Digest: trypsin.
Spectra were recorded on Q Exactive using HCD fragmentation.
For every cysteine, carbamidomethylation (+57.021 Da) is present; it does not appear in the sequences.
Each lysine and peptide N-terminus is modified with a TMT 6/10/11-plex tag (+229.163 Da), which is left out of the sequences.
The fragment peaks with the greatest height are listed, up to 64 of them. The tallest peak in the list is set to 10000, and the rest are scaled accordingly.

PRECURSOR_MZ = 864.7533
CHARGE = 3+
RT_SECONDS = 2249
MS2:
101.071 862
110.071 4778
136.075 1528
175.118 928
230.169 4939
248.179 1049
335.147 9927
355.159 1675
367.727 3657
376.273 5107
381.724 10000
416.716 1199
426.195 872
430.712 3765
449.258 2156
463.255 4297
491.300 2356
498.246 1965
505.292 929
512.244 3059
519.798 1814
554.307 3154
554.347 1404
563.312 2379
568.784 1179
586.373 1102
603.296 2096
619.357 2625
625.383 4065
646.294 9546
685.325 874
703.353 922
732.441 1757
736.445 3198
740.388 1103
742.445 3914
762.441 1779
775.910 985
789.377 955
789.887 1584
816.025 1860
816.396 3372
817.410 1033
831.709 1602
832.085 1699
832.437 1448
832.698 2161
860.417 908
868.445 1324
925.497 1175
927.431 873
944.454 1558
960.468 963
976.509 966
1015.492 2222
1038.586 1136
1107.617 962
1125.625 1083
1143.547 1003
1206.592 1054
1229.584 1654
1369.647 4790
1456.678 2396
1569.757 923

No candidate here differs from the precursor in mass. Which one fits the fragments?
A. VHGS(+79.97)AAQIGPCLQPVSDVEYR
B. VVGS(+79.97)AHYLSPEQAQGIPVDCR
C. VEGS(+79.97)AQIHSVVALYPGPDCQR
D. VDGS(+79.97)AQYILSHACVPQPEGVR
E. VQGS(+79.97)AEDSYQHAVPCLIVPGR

Chosen: B (VVGS(+79.97)AHYLSPEQAQGIPVDCR). Matched b and y ions stand at 2 for A, 16 for B, 1 for C, 2 for D and 1 for E.

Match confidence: high, 99%
Annotation:
y1: 175.12
y2: 335.15
y5: 646.29
y7: 816.40
y8: 944.45
y9: 1015.49
y10: 1143.55
y12: 1369.65
y12 2+: 685.33
y13: 1456.68
y14: 1569.76
b6: 860.42
b6 2+: 430.71
b7 2+: 512.24
b8 2+: 568.78
b12 2+: 789.38
y8-NH3: 927.43
b4-H3PO4: 554.35
b5-H3PO4: 625.38
b6-H3PO4: 762.44
b6-H3PO4 2+: 381.72
b7-H3PO4: 925.50
b7-H3PO4 2+: 463.26
b8-H3PO4: 1038.59
b8-H3PO4 2+: 519.80
b9-H3PO4: 1125.63
b9-H3PO4 2+: 563.31
b9-H2O 2+: 603.30
b12-H3PO4 2+: 740.39
b13-H3PO4 2+: 775.91
b15-H3PO4 2+: 868.45
parent-H3PO4 3+: 832.09
PEQ internal: 355.16
PEQA internal: 426.20
imm Q: 101.07
imm H: 110.07
imm Y: 136.08
intact tag: 230.17